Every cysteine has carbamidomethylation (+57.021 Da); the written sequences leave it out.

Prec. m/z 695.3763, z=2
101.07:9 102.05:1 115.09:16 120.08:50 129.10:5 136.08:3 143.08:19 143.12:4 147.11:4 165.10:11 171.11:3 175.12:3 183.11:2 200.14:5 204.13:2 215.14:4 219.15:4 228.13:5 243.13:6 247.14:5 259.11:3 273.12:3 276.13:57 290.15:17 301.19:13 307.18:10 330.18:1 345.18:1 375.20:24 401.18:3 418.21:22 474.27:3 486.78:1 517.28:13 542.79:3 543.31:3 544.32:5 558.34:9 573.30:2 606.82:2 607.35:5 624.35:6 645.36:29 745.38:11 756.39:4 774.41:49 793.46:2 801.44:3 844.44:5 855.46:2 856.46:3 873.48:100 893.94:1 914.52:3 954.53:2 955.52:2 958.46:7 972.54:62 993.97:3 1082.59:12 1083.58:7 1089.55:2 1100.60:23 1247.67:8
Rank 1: [+43.0058]-VFQVVESTRPGK, 0.80 or something unlisted, 0.20
Interpreted peaks: immonium Q 101.07 | immonium E 102.05 | a1+ 115.09 | immonium F 120.08 | y1-H2O+ 129.10 | b1+ 143.08 | y1+ 147.11 | int(QV-CO) 200.14 | y2+ 204.13 | int(QV) 228.13 | int(FQ) 276.13 | b2+ 290.15 | y3+ 301.19 | int(STR) 345.18 | int(FQV) 375.20 | b3-NH3+ 401.18 | b3+ 418.21 | y9++ 486.78 | b4+ 517.28 | y5+ 558.34 | y11++ 624.35 | y6+ 645.36 | b6+ 745.38 | y7-H2O+ 756.39 | y7+ 774.41 | y8-NH3+ 856.46 | y8+ 873.48 | y9-H2O+ 954.53 | y9-NH3+ 955.52 | y9+ 972.54 | y10-H2O+ 1082.59 | y10-NH3+ 1083.58 | y10+ 1100.60 | y11+ 1247.67

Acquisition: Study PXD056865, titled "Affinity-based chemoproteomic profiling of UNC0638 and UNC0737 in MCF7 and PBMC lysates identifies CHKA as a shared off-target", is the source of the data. Species sampled: Homo sapiens. Recorded for this sample: strain: peripheral blood mononuclear cells; material: whole cell lysate; extract: affinity pull-down on immobilised UNC0965 (biotinylated UNC0638). Protein cleavage by trypsin. Which instrument? Q Exactive. The software merged each recognised isotope cluster into one peak at charge 1.